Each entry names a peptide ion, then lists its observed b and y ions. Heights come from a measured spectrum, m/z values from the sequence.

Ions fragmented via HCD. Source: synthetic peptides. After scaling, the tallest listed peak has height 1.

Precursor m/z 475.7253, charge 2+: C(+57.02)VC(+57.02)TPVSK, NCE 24
147.113;0.040 <y_1> / 234.145;0.110 <y_2> / 260.106;0.310 <b_2>
346.176;0.040 <y_6^2> / 395.710;0.010 <y_7^2> / 420.137;0.070 <b_3>
430.266;0.180 <y_4> / 521.185;0.040 <b_4> / 531.314;0.160 <y_5>
691.344;1.000 <y_6> / 717.306;0.020 <b_6> / 790.413;0.070 <y_7>

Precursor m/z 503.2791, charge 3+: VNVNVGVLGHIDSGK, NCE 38
147.113;0.110 <y_1> / 204.134;0.070 <y_2> / 214.119;1.000 <b_2>
291.166;0.230 <y_3> / 313.187;0.060 <b_3> / 328.672;0.050 <y_6^2>
357.182;0.070 <y_7^2> / 406.193;0.210 <y_4> / 413.725;0.090 <y_8^2>
427.230;0.030 <b_4> / 463.259;0.020 <y_9^2> / 491.769;0.060 <y_10^2>
519.277;0.190 <y_5> / 541.304;0.020 <y_11^2> / 656.336;0.140 <y_6>
713.358;0.390 <y_7> / 826.442;0.310 <y_8> / 925.510;0.050 <y_9>
982.532;0.290 <y_10> / 1081.600;0.060 <y_11> / 1195.643;0.030 <y_12>

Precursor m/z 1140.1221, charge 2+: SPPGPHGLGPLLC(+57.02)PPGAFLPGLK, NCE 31
147.113;0.040 <y_1> / 185.092;0.060 <b_2> / 260.197;0.060 <y_2>
317.218;0.030 <y_3> / 339.166;0.030 <b_4> / 414.271;1.000 <y_4>
527.355;0.090 <y_5> / 630.299;0.050 <b_7> / 674.424;0.040 <y_6>
743.383;0.200 <b_8> / 800.405;0.070 <b_9> / 803.414;0.060 <b_17^2>
853.987;0.030 <y_17^2> / 876.948;0.040 <b_18^2> / 899.535;0.060 <y_9>
971.043;0.040 <y_19^2> / 996.588;0.310 <y_10> / 1010.542;0.070 <b_11>
1048.080;0.200 <y_21^2> / 1096.606;0.130 <y_22^2> / 1123.626;0.220 <b_12>
1156.618;0.060 <y_11> / 1283.656;0.390 <b_13> / 1479.839;0.090 <y_14>
1536.861;0.140 <y_15> / 1605.821;0.040 <b_17> / 1706.966;0.070 <y_17>
1752.889;0.040 <b_18> / 1865.973;0.120 <b_19> / 1998.099;0.060 <y_20>

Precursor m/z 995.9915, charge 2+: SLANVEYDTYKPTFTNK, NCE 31
147.113;0.050 <y_1> / 201.123;0.460 <b_2> / 261.156;0.150 <y_2>
272.160;0.220 <b_3> / 362.203;0.160 <y_3> / 386.203;0.330 <b_4>
485.272;0.220 <b_5> / 509.272;0.100 <y_4> / 550.293;0.010 <y_9^2>
610.320;0.050 <y_5> / 614.314;0.050 <b_6> / 691.335;0.020 <b_12^2>
707.372;1.000 <y_6> / 753.859;0.050 <y_12^2> / 777.378;0.020 <b_7>
803.393;0.050 <y_13^2> / 835.467;0.210 <y_7> / 860.415;0.050 <y_14^2>
892.405;0.020 <b_8> / 895.933;0.080 <y_15^2> / 993.452;0.010 <b_9>
998.531;0.100 <y_8> / 1099.578;0.150 <y_9> / 1214.605;0.190 <y_10>
1377.668;0.230 <y_11> / 1506.711;0.260 <y_12> / 1605.780;0.050 <y_13>
1719.822;0.030 <y_14> / 1790.859;0.020 <y_15>

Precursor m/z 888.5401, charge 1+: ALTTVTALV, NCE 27
185.128;0.178 <b_2> / 231.170;0.178 <y_2> / 286.176;0.400 <b_3>
302.207;0.022 <y_3> / 387.224;0.333 <b_4> / 403.255;0.111 <y_4>
486.292;0.689 <b_5> / 502.324;0.067 <y_5> / 587.340;0.645 <b_6>
603.371;0.044 <y_6> / 658.377;1.000 <b_7> / 704.419;0.022 <y_7>
771.461;0.489 <b_8>

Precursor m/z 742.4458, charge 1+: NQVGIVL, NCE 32
231.170;0.100 <y_2> / 243.109;1.000 <b_2> / 342.177;0.470 <b_3>
399.199;0.590 <b_4> / 500.344;0.020 <y_5> / 512.283;0.180 <b_5>
611.351;0.040 <b_6>

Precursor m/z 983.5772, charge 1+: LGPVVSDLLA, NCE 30
203.139;0.050 <y_2> / 268.166;0.280 <b_3> / 316.223;0.030 <y_3>
367.234;1.000 <b_4> / 466.302;0.950 <b_5> / 553.334;0.220 <b_6>
617.350;0.050 <y_6> / 668.361;0.900 <b_7> / 781.445;0.980 <b_8>
813.472;0.110 <y_8> / 870.493;0.040 <y_9> / 894.529;0.220 <b_9>

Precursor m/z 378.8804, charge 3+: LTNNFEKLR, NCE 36
175.119;0.930 <y_1> / 215.139;0.070 <b_2> / 288.203;0.610 <y_2>
346.708;0.160 <y_5^2> / 403.730;0.070 <y_6^2> / 416.298;0.750 <y_3>
460.751;0.070 <y_7^2> / 511.275;0.020 <y_8^2> / 545.341;1.000 <y_4>
692.409;0.930 <y_5> / 806.452;0.770 <y_6> / 920.495;0.090 <y_7>